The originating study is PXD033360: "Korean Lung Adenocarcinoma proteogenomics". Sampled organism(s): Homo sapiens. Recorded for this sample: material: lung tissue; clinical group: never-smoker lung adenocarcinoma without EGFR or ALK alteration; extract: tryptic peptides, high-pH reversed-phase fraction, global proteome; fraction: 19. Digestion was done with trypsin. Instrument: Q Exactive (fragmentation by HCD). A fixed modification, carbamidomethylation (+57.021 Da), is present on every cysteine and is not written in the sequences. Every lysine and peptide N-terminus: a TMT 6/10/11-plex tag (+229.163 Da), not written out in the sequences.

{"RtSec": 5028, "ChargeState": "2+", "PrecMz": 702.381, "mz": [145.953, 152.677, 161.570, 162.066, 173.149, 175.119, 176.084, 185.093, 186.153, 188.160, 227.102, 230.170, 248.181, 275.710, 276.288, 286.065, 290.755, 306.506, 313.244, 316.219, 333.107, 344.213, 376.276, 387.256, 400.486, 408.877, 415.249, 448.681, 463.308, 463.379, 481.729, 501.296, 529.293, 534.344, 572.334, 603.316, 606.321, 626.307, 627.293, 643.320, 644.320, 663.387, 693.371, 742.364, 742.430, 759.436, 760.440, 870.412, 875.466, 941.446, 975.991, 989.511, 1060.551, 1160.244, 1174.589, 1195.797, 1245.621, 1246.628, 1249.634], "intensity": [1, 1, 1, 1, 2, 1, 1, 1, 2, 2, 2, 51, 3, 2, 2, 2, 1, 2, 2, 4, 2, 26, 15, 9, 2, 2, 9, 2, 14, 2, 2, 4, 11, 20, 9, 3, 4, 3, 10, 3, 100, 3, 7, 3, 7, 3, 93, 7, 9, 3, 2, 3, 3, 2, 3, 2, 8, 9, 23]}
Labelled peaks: y1 at 376.28; y2 at 463.31; y3 at 534.34; y4 at 663.39; y5 at 760.44; y6 at 875.47; y7 at 989.51; y8 at 1060.55; b1 at 344.21; b2 at 415.25; b3 at 529.29; b4 at 644.32; b6 at 870.41; b7 at 941.45; y5-H2O at 742.43; b4-H2O at 626.31; b4-NH3 at 627.29; a1 at 316.22; a2 at 387.26; a3 at 501.30; precursor-H2O(2+) at 693.37; int(PE) at 227.10; intact tag at 230.17
Candidate: NANDPEASK (0.99)
Modified residues: only the fixed ones
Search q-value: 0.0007
Species: Homo sapiens
Termini: one end was not made by the enzyme
Stretches of unproven order: none